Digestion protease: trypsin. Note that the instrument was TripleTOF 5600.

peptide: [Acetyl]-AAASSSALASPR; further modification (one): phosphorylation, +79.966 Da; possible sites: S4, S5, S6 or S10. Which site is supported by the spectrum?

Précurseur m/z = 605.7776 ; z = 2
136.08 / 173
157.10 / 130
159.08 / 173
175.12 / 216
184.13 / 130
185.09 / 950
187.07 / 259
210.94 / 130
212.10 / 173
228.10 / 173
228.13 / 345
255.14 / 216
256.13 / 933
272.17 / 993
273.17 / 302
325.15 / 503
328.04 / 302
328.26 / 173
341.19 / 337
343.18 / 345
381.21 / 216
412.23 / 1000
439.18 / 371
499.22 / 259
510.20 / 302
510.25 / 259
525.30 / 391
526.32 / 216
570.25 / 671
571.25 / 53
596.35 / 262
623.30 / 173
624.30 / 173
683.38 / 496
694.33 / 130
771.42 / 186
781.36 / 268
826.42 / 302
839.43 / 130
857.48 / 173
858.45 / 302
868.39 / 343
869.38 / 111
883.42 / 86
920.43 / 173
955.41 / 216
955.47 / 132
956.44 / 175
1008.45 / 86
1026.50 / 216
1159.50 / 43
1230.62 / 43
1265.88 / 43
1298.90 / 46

The modified residue is S10: [Acetyl]-AAASSSALAS[Phospho]PR. Take y3 at 439.18, y4 at 510.20 and y5 at 623.30: this evidence fits S10 and not S6. On the basis of y3 at 439.18, y4 at 510.20 and y7 at 781.36, the site that fits is S10, not S5. The signal assigned to y3 at 439.18, y4 at 510.20 and y8 at 868.39 is compatible with S10 and not with S4.

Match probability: 99%
Explained peaks:
mz,ion
157.10,a2
175.12,y1
185.09,b2
228.13,a3
255.14,y2-17
256.13,b3
272.17,y2
325.15,b4-18
412.23,y4-98
439.18,y3
499.22,b6-18
510.20,y4
570.25,b7-18
596.35,y6-98
623.30,y5
683.38,y7-98
694.33,y6
781.36,y7
868.39,y8
955.41,y9
1008.45,y10-18